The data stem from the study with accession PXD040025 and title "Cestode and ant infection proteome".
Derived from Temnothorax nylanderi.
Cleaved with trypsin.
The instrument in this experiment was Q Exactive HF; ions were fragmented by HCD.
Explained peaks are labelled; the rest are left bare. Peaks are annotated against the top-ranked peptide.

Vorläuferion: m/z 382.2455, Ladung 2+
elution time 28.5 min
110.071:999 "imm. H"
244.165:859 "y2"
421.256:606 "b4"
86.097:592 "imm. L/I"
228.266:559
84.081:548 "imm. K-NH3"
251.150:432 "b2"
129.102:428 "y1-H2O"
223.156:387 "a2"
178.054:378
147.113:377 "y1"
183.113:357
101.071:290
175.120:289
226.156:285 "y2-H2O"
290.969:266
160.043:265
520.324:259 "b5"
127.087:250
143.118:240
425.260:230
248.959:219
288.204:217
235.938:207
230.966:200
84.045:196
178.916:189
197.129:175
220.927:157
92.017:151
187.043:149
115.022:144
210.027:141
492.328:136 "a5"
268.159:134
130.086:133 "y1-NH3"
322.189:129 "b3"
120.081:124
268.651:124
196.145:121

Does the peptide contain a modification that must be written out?
No.

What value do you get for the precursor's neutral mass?
(m/z − 1.00728) × 2 = 762.476 Da.

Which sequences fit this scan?
HLAVVPK
Posterior probability: 98%